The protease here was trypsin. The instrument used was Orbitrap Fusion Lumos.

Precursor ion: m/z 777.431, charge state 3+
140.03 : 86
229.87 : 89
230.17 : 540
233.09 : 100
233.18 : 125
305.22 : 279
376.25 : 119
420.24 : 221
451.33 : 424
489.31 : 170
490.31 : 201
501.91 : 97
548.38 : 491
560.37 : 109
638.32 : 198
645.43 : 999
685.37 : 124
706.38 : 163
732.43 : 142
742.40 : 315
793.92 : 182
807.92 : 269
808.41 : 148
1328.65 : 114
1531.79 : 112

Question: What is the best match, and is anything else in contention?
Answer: {"[+304.2071]-DMSPSK[+304.2071]DNMAPPK[+304.2071]": "confident"}

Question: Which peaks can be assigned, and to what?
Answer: 451.33: y1, 548.38: y2, 645.43: y3, 420.24: b1, 638.32: b3, 685.37: b7(2+), 742.40: b8(2+), 807.92: b9(2+), 732.43: internal PSK[+304.2071]D, 305.22: whole tag

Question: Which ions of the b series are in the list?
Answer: b1, b3, b7, b8 and b9.

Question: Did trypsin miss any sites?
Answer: Missed after K6; count 1.